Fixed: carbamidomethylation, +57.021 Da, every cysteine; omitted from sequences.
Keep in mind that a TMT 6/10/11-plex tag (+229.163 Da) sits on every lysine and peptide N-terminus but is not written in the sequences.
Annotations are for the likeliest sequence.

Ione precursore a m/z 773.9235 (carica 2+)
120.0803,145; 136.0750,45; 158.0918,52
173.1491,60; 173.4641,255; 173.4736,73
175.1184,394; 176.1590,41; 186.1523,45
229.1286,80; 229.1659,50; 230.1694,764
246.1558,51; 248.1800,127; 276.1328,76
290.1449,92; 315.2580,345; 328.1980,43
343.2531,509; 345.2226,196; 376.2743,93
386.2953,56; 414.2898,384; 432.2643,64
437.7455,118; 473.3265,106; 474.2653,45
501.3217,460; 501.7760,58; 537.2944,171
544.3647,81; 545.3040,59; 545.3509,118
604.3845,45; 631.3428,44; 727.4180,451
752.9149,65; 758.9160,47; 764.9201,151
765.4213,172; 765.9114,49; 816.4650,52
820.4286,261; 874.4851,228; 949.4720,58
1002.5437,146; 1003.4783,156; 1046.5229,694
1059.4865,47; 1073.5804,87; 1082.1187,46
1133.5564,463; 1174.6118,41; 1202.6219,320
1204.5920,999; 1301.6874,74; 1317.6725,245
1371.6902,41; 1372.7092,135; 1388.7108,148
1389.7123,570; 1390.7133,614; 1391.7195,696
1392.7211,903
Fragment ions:
120.08  Imm-F
158.09  y1-NH3+
175.12  y1+
229.13  y2-NH3+
230.17  cleaved tag
246.16  y2+
276.13  internal-FQ
315.26  a1+
328.20  y3-NH3+
343.25  b1+
345.22  y3+
386.30  a2+
414.29  b2+
473.33  a3+
474.27  y4+
501.32  b3+
545.30  y5+
727.42  b5+
764.92  precursor-H2O++
765.42  precursor-H2O++ isotope
820.43  y7+
874.49  b6+
949.47  y8+
1002.54  b7+
1046.52  y9+
1073.58  b8+
1133.56  y10+
1202.62  b9+
1204.59  y11+
1301.69  b10+
Call: IASPEFQAEVAR
Match confidence: 99%
Other candidates: n/a
Elemental formula: C66[13C]4H112N17[15N]O21
Monoisotopic mass: 1545.8354 Da
Precursor error: -1.9 ppm
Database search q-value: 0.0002
Protein match: ribonuclease Z (CTHT_0022280, G0S423)
Position in protein: 1345-1356
Taxon: Chaetomium thermophilum
Observed mass: 1545.832 Da
Residues whose order the peaks leave open: none

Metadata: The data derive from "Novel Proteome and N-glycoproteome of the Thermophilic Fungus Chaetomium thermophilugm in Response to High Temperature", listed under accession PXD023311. The analysed material came from Thermochaetoides thermophila. Sample details: strain: CGMCC 3.17990; material: mycelium; medium: CCM medium; time: 3 days growth; temperature: 30, 50 and 55 °C mixed in one TMT set; fraction: 14. Protease for the digest: trypsin. Mass spectrometer: Q Exactive Plus. Fragmentation method: HCD.